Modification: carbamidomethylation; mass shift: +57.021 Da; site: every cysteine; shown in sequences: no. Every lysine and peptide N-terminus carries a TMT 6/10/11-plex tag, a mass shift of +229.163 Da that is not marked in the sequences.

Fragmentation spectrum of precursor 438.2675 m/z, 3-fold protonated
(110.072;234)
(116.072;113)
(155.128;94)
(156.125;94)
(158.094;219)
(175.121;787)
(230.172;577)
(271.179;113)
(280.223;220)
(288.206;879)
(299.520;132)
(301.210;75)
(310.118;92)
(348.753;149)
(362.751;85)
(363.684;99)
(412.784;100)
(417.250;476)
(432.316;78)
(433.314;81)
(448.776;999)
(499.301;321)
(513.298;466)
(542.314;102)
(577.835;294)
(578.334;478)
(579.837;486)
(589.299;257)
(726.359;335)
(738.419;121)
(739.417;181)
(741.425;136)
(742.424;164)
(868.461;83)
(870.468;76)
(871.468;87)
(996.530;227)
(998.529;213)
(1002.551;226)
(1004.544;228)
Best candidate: KHGDELR
Confidence in the match: near certain
Also possible: none
Modifications: only the fixed ones; Calculated monoisotopic mass: 1311.7665 Da; Mass error: +10.8 ppm; Intensity explained: 55%; Residues whose order the peaks leave open: G3-D4
Fragment matches: 175.121 -> y1, 288.206 -> y2, 417.250 -> y3, 589.299 -> y5, 726.359 -> y6, 363.684 -> y6²⁺, 362.751 -> b2²⁺, 448.776 -> b4²⁺, 513.298 -> b5²⁺, 158.094 -> y1-NH3, 271.179 -> y2-NH3, 310.118 -> int(HGD), 110.072 -> immonium H, 230.172 -> whole tag

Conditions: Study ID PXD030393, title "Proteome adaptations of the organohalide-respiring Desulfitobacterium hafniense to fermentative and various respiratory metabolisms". The sample was obtained from Desulfitobacterium hafniense DCB-2. Experimental condition: strain: DCB-2; material: cells; extract: OFF-Gel peptide fraction; fraction: 09. Protease: trypsin. Instrument used: Orbitrap Fusion Lumos. Fragmentation used: HCD.